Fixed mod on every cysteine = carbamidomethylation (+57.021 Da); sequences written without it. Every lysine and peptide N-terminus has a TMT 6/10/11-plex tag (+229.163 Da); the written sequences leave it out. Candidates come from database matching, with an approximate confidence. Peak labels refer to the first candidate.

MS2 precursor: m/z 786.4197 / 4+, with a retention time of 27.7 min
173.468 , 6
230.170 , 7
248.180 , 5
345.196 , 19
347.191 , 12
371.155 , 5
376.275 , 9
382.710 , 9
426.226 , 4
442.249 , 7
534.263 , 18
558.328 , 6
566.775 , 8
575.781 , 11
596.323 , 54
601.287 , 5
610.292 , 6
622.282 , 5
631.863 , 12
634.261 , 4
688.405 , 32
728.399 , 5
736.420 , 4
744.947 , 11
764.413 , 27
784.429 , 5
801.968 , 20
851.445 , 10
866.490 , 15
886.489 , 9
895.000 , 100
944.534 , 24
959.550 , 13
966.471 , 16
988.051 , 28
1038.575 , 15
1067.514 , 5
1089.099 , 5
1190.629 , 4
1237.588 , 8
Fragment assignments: y1 = 376.275; y6 = 959.550; y7^2 = 558.328; y8^2 = 631.863; y9^2 = 688.405; y10^2 = 744.947; y11^2 = 801.968; y12^2 = 866.490; y13^2 = 895.000; y14^2 = 944.534; y15^2 = 988.051; y16^2 = 1038.575; y17^2 = 1089.099; b1 = 345.196; b2 = 442.249; b4 = 596.323; b6 = 764.413; b7 = 851.445; b8 = 966.471; b9 = 1067.514; y13-NH3^2 = 886.489; b11-H2O = 1237.588; a6 = 736.420; internal PASD = 371.155; intact tag = 230.170
Likeliest peptide: DPPGPASDTTSVGENIIFRPSVNWK
Estimated probability: 99%
Formula: C135[13C]8H222N34[15N]2O43; Monoisotopic mass: 3141.6501 Da; Precursor mass error: -0.1 ppm; Explained intensity: 81%; Bonds covered: 18 of 24; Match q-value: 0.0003; Protein match: Eukaryotic translation initiation factor 3 subunit G (TIF35, G0S5V8); Organism: Chaetomium thermophilum; Precursor neutral mass: 3141.650 Da

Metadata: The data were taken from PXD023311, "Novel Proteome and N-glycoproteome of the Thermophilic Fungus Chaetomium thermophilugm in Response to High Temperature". This one is from Thermochaetoides thermophila. Conditions of this sample: strain: CGMCC 3.17990; material: mycelium; medium: CCM medium; time: 3 days growth; temperature: 30, 50 and 55 °C mixed in one TMT set; fraction: 8. Cleavage enzyme: trypsin. Instrument and fragmentation method: Q Exactive Plus, HCD.